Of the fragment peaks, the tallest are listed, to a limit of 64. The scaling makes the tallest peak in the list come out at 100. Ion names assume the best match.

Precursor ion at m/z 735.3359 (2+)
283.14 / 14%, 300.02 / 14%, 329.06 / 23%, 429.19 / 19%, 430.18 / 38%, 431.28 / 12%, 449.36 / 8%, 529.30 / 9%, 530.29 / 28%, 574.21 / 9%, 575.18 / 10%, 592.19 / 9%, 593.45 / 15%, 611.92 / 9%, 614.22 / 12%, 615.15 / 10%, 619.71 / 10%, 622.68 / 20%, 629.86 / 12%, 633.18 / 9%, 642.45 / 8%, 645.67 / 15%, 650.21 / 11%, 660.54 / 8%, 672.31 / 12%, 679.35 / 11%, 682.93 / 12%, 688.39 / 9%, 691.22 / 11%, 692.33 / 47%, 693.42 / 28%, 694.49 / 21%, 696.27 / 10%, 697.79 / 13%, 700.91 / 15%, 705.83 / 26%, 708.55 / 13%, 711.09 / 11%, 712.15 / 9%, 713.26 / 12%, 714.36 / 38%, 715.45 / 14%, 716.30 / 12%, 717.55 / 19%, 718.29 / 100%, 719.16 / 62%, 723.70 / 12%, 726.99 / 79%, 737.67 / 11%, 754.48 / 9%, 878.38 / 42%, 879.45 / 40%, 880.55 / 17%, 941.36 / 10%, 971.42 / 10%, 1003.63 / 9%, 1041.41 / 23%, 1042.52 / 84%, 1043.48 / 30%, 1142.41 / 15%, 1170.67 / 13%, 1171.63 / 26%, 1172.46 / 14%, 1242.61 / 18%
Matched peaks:
mz,ion
283.14,b3-NH3
300.02,b3
329.06,y3
429.19,b4
430.18,y4
431.28,y4 isotope
529.30,y5
574.21,b5-H2O
575.18,b5-NH3
592.19,b5
692.33,y6
693.42,y6 isotope
878.38,y8
941.36,b8
1041.41,y9
Candidate peptides:
#1 NNAEYGEYVTGPR - 0.99
Modified residues: none
Chemical formula: C63H92N18O23
Calculated mass: 1468.6583 Da
Precursor mass error: -0.7 ppm
Share of listed intensity explained: 24%
Backbone bonds with an ion: 7 of 12
Measured neutral mass: 1468.657 Da
Cleavage: one end was not made by the enzyme
Order taken from the database: N1-A3, G6-E7, G11-R13

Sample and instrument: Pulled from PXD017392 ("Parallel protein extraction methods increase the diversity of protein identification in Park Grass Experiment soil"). Soil proteins extracted by heat/thaw/phenol/chloroform or surfactant methods, trypsin digestion, label-free LC-MS/MS on an LTQ Orbitrap. Sample details: organism: uncultivated soil bacteria; material: soil (bacterial protein); setting: grassland soil, untreated control area, 5-10 cm depth. Proteolytic enzyme: trypsin. Acquisition instrument: LTQ Orbitrap. Low-resolution MS/MS; allow 0.5 m/z on fragment masses.